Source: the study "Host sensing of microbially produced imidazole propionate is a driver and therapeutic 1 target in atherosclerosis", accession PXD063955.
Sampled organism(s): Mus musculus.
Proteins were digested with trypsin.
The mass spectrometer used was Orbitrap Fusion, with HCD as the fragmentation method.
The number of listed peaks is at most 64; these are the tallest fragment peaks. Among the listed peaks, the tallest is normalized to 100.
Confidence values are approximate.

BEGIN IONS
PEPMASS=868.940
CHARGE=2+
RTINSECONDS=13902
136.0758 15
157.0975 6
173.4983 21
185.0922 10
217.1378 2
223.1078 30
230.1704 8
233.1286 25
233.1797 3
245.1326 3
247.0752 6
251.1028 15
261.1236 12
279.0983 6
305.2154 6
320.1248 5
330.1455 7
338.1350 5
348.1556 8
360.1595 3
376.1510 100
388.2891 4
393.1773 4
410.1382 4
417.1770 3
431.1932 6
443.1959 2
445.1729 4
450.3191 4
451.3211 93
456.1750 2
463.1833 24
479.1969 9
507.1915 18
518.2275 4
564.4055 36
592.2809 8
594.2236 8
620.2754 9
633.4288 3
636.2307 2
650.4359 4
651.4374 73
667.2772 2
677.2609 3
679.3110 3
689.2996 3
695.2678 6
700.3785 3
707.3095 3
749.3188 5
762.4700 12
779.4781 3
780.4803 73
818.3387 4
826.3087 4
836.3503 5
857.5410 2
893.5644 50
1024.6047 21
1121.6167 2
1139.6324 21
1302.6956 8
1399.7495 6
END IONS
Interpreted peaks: 451.3211: y1, 564.4055: y2, 651.4374: y3, 780.4803: y4, 893.5644: y5, 1024.6047: y6, 1139.6324: y7, 1302.6956: y8, 1399.7495: y9, 700.3785: y9++, 251.1028: b2, 338.1350: b3, 633.4288: y3-H2O, 762.4700: y4-H2O, 1121.6167: y7-H2O, 320.1248: b3-H2O, 417.1770: b4-H2O, 695.2678: b6-H2O, 826.3087: b7-H2O, 223.1078: a2, 157.0975: internal SP-CO, 185.0922: internal SP, 217.1378: internal ML-CO, 233.1286: internal PY-CO, 245.1326: internal ML, 247.0752: internal DM, 261.1236: internal PY, 279.0983: internal YD, 330.1455: internal YSP-H2O, 348.1556: internal YSP, 360.1595: internal DML, 376.1510: internal PYD, 410.1382: internal YDM, 463.1833: internal SPYD, 507.1915: internal PYDM, 620.2754: internal PYDML, 749.3188: internal PYDMLE, 136.0758: Y immonium, 305.2154: cleaved tag
Proposed peptides:
1. SYSPYDMLESIK(tmtpro)	0.99
PTMs: a TMTpro tag on K12
Formula: C72[13C]7H122N14[15N]2O25S
Intensity explained: 86%
Protein match: Annexin A2 (Anxa2, P07356)
Position in protein: 234-245
Species: Mus musculus
Order taken from the database: S1-Y2